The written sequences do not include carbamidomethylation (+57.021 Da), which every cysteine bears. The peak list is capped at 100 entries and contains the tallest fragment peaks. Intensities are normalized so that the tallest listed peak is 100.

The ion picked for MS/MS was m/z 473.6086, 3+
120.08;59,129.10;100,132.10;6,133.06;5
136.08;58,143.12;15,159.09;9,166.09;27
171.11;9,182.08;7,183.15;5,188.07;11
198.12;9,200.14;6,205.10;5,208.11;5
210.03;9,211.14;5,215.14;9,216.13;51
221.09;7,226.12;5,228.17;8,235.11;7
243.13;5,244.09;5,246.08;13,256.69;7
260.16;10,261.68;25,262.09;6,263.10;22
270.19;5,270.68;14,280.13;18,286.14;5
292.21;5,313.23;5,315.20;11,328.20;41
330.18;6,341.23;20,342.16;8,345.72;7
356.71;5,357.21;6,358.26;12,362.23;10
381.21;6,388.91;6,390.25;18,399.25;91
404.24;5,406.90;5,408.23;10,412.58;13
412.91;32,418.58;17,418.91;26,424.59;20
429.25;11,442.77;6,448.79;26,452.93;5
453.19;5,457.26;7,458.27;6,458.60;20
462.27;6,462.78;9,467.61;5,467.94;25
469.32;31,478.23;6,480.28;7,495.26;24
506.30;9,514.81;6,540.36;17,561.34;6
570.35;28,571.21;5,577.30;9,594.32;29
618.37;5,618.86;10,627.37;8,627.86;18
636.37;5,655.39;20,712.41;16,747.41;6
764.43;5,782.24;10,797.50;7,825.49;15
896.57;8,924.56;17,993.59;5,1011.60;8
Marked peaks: 120.08 [immonium F], 166.09 [y1], 244.09 [ADG internal], 261.68 [b5-H2O²⁺], 263.10 [y2-NH3], 270.19 [b2], 270.68 [b5²⁺], 280.13 [y2], 286.14 [DGI internal], 313.23 [a3], 315.20 [VSK internal], 328.20 [b6²⁺], 330.18 [SKN internal], 341.23 [b3], 356.71 [b7²⁺], 357.21 [GIVS internal], 404.24 [b8-H2O²⁺], 408.23 [y3], 429.25 [VSKN internal], 462.78 [b9²⁺], 467.61 [precursor-H2O³⁺], 467.94 [precursor-NH3³⁺], 469.32 [b4], 478.23 [y4-NH3], 495.26 [y4], 506.30 [b10²⁺], 540.36 [b5], 561.34 [b11-H2O²⁺], 570.35 [b11²⁺], 577.30 [y5-NH3], 594.32 [y5], 618.37 [b12-H2O²⁺], 618.86 [b12-NH3²⁺], 627.37 [b12²⁺], 655.39 [b6], 712.41 [b7], 747.41 [y7-NH3], 764.43 [y7], 797.50 [a8], 825.49 [b8], 896.57 [a9], 924.56 [b9], 993.59 [b10-H2O], 1011.60 [b10]
Call: RLAKADGIVSKNF
P(correct): 99%
Elemental formula: C63H107N19O18; Bond coverage: 11 of 12; Source protein: Small ribosomal subunit protein eS21 (RPS21, P63220); Neutral mass: 1417.804 Da; Residues the ladder does not order: R1-L2

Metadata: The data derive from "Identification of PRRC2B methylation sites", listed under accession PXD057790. Species: Homo sapiens. Experimental condition: strain: HEK 293T; extract: chymotrypsin digest. Proteins were proteolysed with chymotrypsin. Instrument: Q Exactive (fragmentation by HCD).